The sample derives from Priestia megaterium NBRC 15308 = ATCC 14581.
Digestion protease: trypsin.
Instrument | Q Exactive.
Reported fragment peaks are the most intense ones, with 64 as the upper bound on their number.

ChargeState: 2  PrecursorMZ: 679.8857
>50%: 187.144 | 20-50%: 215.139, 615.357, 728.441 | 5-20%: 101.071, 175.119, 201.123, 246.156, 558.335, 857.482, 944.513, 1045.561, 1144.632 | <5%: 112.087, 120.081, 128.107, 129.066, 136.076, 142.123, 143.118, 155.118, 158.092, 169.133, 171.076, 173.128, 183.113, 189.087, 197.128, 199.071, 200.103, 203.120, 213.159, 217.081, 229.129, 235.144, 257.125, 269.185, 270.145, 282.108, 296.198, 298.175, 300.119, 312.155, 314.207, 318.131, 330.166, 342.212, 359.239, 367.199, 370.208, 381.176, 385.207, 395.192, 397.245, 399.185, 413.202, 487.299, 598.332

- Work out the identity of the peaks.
  immonium Q	101.07
immonium R-NH3	112.09
internal-GA	129.07
y1-NH3	158.09
internal-TS-H2O	171.08
internal-VT-CO	173.13
y1	175.12
internal-VT-H2O	183.11
a2	187.14
internal-TS	189.09
b2-H2O	197.13
internal-SE-H2O	199.07
internal-AQ	200.10
internal-VT	201.12
internal-IV	213.16
b2	215.14
internal-SE	217.08
y2-NH3	229.13
y2	246.16
internal-GAQ	257.13
b3-H2O	296.20
internal-TSE-H2O	300.12
internal-SEI-H2O	312.16
b3	314.21
internal-TSE	318.13
internal-SEI	330.17
y3-NH3	342.21
y3	359.24
internal-IGAQ	370.21
b4-H2O	397.25
y4	487.30
y5	558.34
y6-NH3	598.33
y6	615.36
y7	728.44
y8	857.48
y9	944.51
y10	1045.56
y11	1144.63

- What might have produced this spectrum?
  TIVTSEIGAQIAR
How sure: almost certain, 99%

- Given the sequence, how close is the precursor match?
  The calculated m/z comes out at 679.8855, for an error of +0.2 ppm.

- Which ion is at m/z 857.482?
  For m/z 857.482, the assignment is y8: the last 8 residues (EIGAQIAR), charge 1+.

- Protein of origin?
  Phosphoglucomutase (pgcA, A0A0B6AJ53), residues 357 to 369.

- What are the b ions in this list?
  b2 and b3.